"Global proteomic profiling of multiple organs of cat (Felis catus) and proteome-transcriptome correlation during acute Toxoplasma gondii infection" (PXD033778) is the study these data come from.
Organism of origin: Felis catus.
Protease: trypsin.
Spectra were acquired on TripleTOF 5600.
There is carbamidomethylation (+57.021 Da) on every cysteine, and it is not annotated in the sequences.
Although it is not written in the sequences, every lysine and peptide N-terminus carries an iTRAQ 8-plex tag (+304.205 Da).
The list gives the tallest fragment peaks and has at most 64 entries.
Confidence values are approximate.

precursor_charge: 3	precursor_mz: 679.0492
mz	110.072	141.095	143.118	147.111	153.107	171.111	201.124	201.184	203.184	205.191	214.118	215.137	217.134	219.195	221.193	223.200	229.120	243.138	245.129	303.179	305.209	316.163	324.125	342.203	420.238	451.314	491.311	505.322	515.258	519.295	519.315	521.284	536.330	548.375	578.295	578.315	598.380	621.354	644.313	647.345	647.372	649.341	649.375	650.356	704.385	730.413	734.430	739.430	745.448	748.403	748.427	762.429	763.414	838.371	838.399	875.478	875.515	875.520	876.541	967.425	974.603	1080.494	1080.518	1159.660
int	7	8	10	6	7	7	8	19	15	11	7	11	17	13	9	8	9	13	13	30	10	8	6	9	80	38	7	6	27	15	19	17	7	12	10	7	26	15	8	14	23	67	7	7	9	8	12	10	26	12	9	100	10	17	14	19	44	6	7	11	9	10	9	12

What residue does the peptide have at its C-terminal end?
K, lysine.

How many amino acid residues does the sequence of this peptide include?
Residue count: 13.

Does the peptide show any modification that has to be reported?
The answer is no.

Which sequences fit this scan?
{"TDGALLVNAMFFK": "confident, 98%"}

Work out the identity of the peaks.
intact tag = 305.209 | y1 = 451.314 | b2 = 521.284 | b3 = 578.315 | y2 = 598.380 | b4 = 649.341 | a5 = 734.430 | y3 = 745.448 | b5 = 762.429 | b6 = 875.515 | b9 = 1159.660

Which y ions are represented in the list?
y1, y2 and y3.

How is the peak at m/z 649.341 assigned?
For m/z 649.341, the assignment is b4: the first 4 residues (TDGA), charge 1+.

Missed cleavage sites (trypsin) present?
Missed cleavages: none.

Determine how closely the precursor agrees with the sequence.
m/z (calc) = 679.0551; error = -8.6 ppm.